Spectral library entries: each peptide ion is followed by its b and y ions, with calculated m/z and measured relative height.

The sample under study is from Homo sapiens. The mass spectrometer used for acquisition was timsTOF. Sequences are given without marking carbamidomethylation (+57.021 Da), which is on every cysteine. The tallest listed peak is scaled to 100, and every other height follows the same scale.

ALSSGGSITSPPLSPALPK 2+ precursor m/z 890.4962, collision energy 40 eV
244.166	41	y2
272.160	23	b3
357.250	58	y3
359.193	65	b4
428.287	28	y4
473.235	100	b6
525.340	35	y5
560.267	60	b7
612.372	88	y6
673.352	34	b8
774.399	69	b9
822.508	58	y8
861.431	76	b10
919.561	55	y9
1006.593	26	y10
1107.641	100	y11
1168.621	45	b13
1220.725	60	y12
1255.653	60	b14
1307.757	27	y13
1421.800	27	y15
1536.827	41	b17

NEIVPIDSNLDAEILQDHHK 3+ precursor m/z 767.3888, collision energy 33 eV
456.245	27	b4
553.298	94	b5
664.316	100	y5
666.382	66	b6
760.379	92	y13^2
781.409	52	b7
817.892	50	y14^2
874.434	54	y15^2
1029.037	63	y18^2
1093.558	34	y19^2
1095.568	40	b10
1519.750	29	y13

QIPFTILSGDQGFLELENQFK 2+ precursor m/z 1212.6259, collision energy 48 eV
536.283	23	y4
665.325	100	y5
700.403	66	b6
778.409	45	y6
900.519	60	b8
1224.626	57	y10
1611.765	46	y14

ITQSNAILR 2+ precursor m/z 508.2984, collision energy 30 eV
215.139	5	b2
288.203	4	y2
343.198	4	b3
401.287	8	y3
430.230	4	b4
472.324	15	y4
586.367	33	y5
615.310	3	b6
673.399	79	y6
728.394	4	b7
801.458	100	y7
841.478	2	b8
902.505	45	y8

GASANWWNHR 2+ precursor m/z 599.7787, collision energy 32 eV
401.178	46	b5
426.221	79	y3
612.300	100	y4
773.337	33	b7
798.379	52	y5
912.422	19	y6
983.459	29	y7
1070.491	16	y8

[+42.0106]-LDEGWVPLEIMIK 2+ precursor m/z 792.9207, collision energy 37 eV
271.129	19	b2
400.171	22	b3
457.193	32	b4
504.321	18	y4
633.364	22	y5
643.272	22	b5
742.341	11	b6
746.448	6	y6
843.501	100	y7
942.569	13	y8
1128.649	9	y9
1185.670	22	y10
1314.713	9	y11
1325.645	7	b11

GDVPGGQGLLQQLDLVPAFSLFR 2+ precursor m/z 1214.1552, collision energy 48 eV
322.187	18	y2
369.177	13	b4
435.271	18	y3
522.303	18	y4
611.278	33	b7
668.300	16	b8
669.372	12	y5
740.409	20	y6
781.384	18	b9
837.462	100	y7
894.468	20	b10
936.530	24	y8
1022.527	23	b11
1049.614	12	y9
1150.585	6	b12
1164.641	8	y10
1263.669	6	b13
1277.725	9	y11
1378.696	8	b14
1405.784	7	y12
1491.780	19	b15
1533.842	7	y13
1590.849	20	b16
1646.927	7	y14

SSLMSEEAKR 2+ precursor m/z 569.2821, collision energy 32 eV
288.155	40	b3
374.251	29	y3
419.196	38	b4
503.294	10	y4
632.336	30	y5
635.271	21	b6
719.368	45	y6
850.409	100	y7
963.445	20	b9
963.493	29	y8

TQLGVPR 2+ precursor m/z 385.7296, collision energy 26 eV
230.114	16	b2
272.172	32	y2
343.198	31	b3
371.240	28	y3
400.219	17	b4
428.262	100	y4
541.346	69	y5
669.404	11	y6

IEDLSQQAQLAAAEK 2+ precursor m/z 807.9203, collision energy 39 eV
243.134	11	b2
276.155	9	y2
347.193	14	y3
358.161	100	b3
418.230	33	y4
471.245	7	b4
489.267	73	y5
558.277	23	b5
602.351	18	y6
686.336	10	b6
730.409	17	y7
801.446	69	y8
814.394	20	b7
885.431	14	b8
929.505	67	y9
1013.490	17	b9
1057.564	14	y10
1126.574	23	b10
1144.596	19	y11
1197.611	11	b11
1257.680	12	y12
1339.685	21	b13
1468.728	26	b14

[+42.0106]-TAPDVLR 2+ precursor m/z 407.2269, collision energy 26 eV
215.103	56	b2
288.203	82	y2
312.155	49	b3
387.271	68	y3
427.182	67	b4
502.298	100	y4
526.251	40	b5
670.388	76	y6

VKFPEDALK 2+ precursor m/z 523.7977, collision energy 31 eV
228.171	17	b2
331.234	20	y3
375.239	21	b3
446.261	14	y4
575.304	34	y5
672.356	42	y6
716.361	16	b6
787.398	13	b7
819.425	100	y7
900.483	15	b8
947.520	28	y8